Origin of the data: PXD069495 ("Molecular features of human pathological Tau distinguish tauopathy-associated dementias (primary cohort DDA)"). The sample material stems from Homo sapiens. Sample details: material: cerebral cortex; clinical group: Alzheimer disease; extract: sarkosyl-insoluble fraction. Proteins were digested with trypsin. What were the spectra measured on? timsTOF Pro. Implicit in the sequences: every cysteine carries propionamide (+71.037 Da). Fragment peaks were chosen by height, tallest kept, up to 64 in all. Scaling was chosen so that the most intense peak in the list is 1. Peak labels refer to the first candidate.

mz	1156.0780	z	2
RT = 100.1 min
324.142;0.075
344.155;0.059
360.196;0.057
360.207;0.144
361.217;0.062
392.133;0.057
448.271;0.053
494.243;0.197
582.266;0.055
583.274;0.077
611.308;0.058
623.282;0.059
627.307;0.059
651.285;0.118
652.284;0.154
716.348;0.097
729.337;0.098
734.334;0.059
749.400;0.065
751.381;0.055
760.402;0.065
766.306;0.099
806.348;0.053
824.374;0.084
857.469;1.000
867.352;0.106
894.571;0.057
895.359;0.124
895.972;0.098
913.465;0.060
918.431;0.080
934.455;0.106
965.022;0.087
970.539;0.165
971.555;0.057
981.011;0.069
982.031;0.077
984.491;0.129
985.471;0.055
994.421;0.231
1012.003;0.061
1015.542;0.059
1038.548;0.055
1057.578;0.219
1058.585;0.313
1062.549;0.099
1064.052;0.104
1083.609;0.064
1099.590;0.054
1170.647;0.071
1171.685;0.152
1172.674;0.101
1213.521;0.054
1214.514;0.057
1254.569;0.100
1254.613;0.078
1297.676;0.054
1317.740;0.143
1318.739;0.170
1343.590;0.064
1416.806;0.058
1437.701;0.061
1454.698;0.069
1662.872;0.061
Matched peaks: 324.142 -> a3, 360.196 -> y3, 623.282 -> a6, 651.285 -> b6, 760.402 -> y6, 766.306 -> b7, 857.469 -> y7, 867.352 -> a8, 895.359 -> b8, 970.539 -> y8, 994.421 -> b9, 1057.578 -> y9, 1170.647 -> y10, 1254.569 -> b11, 1317.740 -> y11, 1318.739 -> y11 iso1, 1416.806 -> y12, 1454.698 -> b13
Sequence: GMYGIEN[+0.9840]EVFLSLPCILNAR
ID confidence: 95%
Elemental formula: C103H163N25O31S2
Precursor error: +1.1 ppm
Share of listed intensity explained: 43%
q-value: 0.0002
Organism: Homo sapiens